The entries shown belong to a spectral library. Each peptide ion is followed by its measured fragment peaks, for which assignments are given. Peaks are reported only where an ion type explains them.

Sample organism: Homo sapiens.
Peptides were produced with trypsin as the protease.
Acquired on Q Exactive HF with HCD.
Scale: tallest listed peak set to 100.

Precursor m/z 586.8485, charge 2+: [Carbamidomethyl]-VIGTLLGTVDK
129.102 (100) [a_1]
130.086 (3) [y_1-17]
147.112 (6) [y_1]
159.076 (2) [GT internal]
240.134 (2) [GTV-18 internal]
242.186 (29) [a_2]
244.129 (2) [y_2-18]
254.149 (10) [IGT-18 internal]
258.145 (2) [GTV internal]
262.139 (9) [y_2]
270.181 (3) [b_2]
272.160 (5) [IGT internal]
327.202 (2) [b_3]
361.208 (3) [y_3]
373.171 (2) [GTVD internal]
385.244 (3) [IGTL internal]
462.255 (3) [y_4]
501.265 (3) [y_5-18]
519.276 (9) [y_5]
632.360 (6) [y_6]
745.445 (2) [y_7]
846.491 (2) [y_8]
885.504 (3) [y_9-18]
903.511 (10) [y_9]
1016.596 (3) [y_10]
Match probability: 90%

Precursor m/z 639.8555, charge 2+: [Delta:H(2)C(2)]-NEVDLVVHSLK
129.102 (42) [y_1-18]
130.086 (30) [y_1-17]
141.066 (14) [b_1]
147.112 (31) [y_1]
242.113 (41) [a_2]
270.108 (100) [b_2]
328.186 (14) [VDL internal]
347.228 (17) [y_3]
484.286 (48) [y_4]
583.354 (26) [y_5]
682.423 (17) [y_6]
910.530 (30) [y_8]
Match probability: 85%